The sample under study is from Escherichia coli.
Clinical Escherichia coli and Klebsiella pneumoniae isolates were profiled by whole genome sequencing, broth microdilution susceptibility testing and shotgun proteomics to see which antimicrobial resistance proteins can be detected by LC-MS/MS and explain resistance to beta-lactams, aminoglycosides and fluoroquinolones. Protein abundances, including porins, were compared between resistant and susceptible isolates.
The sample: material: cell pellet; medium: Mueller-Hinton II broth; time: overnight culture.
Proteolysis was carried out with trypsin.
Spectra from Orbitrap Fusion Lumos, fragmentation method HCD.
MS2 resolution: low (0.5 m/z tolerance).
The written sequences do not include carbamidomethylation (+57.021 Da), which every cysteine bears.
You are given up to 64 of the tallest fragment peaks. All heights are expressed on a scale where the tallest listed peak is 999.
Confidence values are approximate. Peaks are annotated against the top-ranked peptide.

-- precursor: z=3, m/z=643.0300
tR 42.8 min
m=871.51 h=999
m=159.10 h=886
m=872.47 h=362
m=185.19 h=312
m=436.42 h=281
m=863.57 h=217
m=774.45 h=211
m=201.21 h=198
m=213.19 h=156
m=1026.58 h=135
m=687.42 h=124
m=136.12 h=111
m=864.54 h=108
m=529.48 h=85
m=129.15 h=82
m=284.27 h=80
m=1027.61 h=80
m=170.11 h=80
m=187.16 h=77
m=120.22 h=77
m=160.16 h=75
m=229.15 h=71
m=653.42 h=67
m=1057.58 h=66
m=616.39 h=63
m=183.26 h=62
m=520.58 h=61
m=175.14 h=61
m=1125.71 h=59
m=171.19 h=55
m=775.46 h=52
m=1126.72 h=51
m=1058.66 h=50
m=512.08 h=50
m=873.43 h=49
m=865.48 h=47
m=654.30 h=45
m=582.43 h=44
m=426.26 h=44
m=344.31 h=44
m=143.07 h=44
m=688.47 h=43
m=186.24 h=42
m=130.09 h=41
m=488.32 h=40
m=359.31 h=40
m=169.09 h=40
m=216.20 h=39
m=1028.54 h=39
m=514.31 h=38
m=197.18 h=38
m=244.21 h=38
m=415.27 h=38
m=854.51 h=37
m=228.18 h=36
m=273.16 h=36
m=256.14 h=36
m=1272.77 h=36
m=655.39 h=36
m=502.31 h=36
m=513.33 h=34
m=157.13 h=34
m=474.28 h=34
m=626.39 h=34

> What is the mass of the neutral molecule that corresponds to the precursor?
Computed: 1926.068 Da. Method: (m/z − 1.00728) × 3.

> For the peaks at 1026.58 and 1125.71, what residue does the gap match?
Delta = 99.13; match: valine (V) (residue mass 99.07).

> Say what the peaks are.
y5 (582.43), y6 +A (653.42), y8 +PI (863.57), y9 +Y (1026.58), y10 +V (1125.71), y11 +F (1272.77), y12++ +T (687.42), b2 +LV (213.19), b3 +A (284.27), y1-H2O (129.15), y3-H2O (344.31), a2 (185.19), b15-H2O++ or a8 (774.45), imm. F (120.22), imm. Y (136.12), y8 13C (864.54), y9 13C (1027.61), y10 13C (1126.72)

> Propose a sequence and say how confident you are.
1. LVAVGNTFVYPIAGYSKK 0.99

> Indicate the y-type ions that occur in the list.
y5, y6, y8, y9, y10, y11 and y12.